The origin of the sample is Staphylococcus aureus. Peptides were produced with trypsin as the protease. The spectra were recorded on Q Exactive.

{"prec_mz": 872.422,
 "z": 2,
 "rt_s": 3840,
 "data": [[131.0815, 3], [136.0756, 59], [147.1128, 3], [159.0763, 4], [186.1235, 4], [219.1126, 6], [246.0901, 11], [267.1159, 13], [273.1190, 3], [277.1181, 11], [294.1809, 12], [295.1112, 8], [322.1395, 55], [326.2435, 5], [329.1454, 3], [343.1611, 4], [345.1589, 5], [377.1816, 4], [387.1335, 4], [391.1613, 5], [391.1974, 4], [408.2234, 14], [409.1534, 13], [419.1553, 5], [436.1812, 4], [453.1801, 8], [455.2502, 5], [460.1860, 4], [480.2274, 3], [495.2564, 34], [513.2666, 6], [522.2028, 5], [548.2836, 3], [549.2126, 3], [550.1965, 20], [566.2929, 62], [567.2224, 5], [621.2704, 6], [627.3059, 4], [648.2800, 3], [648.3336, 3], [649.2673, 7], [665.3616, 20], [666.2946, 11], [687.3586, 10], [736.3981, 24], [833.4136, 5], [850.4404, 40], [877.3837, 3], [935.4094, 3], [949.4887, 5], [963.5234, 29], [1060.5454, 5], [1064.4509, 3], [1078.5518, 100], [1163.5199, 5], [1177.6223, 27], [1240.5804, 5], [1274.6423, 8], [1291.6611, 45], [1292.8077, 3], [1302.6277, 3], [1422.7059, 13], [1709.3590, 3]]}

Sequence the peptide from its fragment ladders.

Precursor neutral mass is 1742.829 Da (m/z 872.422, charge state 2+).

y series, C-terminal end first, starting from the mass of water plus a proton (19.018):
y1 147.1128: +128.0950 = K
y2 294.1809: +147.0681 = F
y3 408.2234: +114.0425 = N
y4 495.2564: +87.0330 = S
y5 566.2929: +71.0365 = A
y6 665.3616: +99.0687 = V
y7 736.3981: +71.0365 = A
y8 850.4404: +114.0423 = N
y9 963.5234: +113.0830 = L/I
y10 1078.5518: +115.0284 = D
y11 1177.6223: +99.0705 = V
y12 1291.6611: +114.0388 = N
y13 1422.7059: +131.0448 = M
Gap from the last y ion to MH+: 321.13 = a gap of unknown composition

Series: b; read from: N-terminus; start: a proton (1.007):
b2 159.0763: +158.0690 = possibly A + S, or G + T
b3 322.1395: +163.0632 = Y
b4 453.1801: +131.0406 = M
b5 567.2224: +114.0423 = N
b6 666.2946: +99.0722 = V

So far the sequence reads [158.0690 Da]YMNVDLNAVASNFK, with masses in place of the unread parts. L is written for L/I.

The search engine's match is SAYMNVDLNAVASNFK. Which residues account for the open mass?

- SA: calculated 158.069, observed 158.0690
Whole peptide: calculated 1742.830 Da, measured 1742.829.

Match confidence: very high, 99%
Peaks accounted for: a(2) at 131.0815, immonium Y at 136.0756, y(1) at 147.1128, b(2) at 159.0763, internal MN at 246.0901, internal YM-CO at 267.1159, internal ASN at 273.1190, y(2) at 294.1809, internal YM at 295.1112, b(3) at 322.1395, internal NVD at 329.1454, internal DLN at 343.1611, internal MNV at 345.1589, y(3)-NH3 at 391.1974, y(3) at 408.2234, internal YMN at 409.1534, b(4) at 453.1801, internal MNVD at 460.1860, y(4) at 495.2564, y(5)-H2O at 548.2836, b(5)-H2O at 549.2126, b(5)-NH3 at 550.1965, y(5) at 566.2929, b(5) at 567.2224, b(6)-H2O at 648.2800, y(6)-NH3 at 648.3336, b(6)-NH3 at 649.2673, y(6) at 665.3616, b(6) at 666.2946, y(7) at 736.3981, y(8)-NH3 at 833.4136, y(8) at 850.4404, b(8)-NH3 at 877.3837, y(9) at 963.5234, y(10)-H2O at 1060.5454, y(10) at 1078.5518, y(11) at 1177.6223, y(12)-NH3 at 1274.6423, y(12) at 1291.6611, y(13) at 1422.7059